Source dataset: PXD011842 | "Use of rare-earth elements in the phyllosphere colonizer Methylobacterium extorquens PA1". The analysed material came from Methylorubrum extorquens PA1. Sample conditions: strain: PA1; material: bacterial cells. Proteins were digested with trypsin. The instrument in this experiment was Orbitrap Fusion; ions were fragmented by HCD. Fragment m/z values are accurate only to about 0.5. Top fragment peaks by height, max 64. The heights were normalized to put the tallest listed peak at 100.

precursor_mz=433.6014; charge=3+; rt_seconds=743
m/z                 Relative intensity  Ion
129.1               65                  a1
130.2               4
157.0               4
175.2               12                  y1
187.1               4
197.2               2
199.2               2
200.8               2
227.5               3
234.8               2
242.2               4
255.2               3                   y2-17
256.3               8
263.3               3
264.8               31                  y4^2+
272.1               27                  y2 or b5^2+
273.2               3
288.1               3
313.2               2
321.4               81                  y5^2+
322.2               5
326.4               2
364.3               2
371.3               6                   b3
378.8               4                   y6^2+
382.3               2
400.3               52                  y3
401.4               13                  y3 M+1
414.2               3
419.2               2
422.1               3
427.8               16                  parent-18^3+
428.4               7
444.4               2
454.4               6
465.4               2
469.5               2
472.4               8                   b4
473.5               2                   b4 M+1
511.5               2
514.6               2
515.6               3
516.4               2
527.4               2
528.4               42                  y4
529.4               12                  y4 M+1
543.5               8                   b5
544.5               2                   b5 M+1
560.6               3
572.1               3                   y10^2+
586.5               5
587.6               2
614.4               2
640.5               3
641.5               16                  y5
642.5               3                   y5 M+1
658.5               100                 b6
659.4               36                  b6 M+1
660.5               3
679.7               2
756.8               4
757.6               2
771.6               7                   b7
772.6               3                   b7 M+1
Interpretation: RTITADIKKPR (high)
PTMs: none
Formula: C56H103N19O16
Theoretical neutral mass: 1297.7830 Da
Matched intensity: 82%
Bonds covered: 8 of 10
Source protein: Translation initiation factor IF-2 (infB, A0A2N9AQR3)
Position in protein: 271-281
Species: Methylorubrum extorquens
Neutral mass: 1297.782 Da
Residues whose order the peaks leave open: T2-I3, K9-P10